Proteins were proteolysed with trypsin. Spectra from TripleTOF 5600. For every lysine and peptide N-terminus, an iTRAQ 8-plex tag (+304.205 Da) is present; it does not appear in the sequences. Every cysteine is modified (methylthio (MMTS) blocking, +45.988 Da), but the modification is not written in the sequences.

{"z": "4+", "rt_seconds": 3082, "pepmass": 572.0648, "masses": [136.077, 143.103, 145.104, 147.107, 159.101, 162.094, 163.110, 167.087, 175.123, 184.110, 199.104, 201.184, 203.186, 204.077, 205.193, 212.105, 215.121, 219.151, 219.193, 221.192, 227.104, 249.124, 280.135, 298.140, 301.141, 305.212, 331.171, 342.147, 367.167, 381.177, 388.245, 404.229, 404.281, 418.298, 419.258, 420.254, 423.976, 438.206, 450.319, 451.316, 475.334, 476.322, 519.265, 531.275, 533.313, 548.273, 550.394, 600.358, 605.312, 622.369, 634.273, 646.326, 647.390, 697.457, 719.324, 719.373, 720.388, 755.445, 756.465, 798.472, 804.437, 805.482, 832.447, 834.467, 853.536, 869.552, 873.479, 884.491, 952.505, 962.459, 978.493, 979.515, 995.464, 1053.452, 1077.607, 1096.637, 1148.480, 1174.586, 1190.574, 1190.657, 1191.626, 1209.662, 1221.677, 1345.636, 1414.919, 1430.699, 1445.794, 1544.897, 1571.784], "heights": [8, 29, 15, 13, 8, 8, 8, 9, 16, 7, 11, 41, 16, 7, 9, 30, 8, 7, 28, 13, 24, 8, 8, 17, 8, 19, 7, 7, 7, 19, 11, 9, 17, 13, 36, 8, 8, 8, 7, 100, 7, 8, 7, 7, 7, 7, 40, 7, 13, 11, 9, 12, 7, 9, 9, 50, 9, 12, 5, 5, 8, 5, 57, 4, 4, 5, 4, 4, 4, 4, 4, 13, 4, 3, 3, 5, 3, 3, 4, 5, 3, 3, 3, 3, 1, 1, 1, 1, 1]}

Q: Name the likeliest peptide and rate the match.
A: NEGNIFPNPEATFVK [0.99]

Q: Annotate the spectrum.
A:
| m/z | ion |
|---|---|
| 298.140 | int(PEA) |
| 305.212 | intact tag |
| 419.258 | b1 |
| 451.316 | y1 |
| 531.275 | b2-NH3 |
| 550.394 | y2 |
| 605.312 | b3 |
| 697.457 | y3 |
| 719.373 | b4 |
| 832.447 | b5 |
| 869.552 | y5 |
| 979.515 | b6 |
| 1077.607 | y7-H2O |
| 1209.662 | y8 |
| 1571.784 | b12-NH3 |

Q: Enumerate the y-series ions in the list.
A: y1, y2, y3, y5 and y8.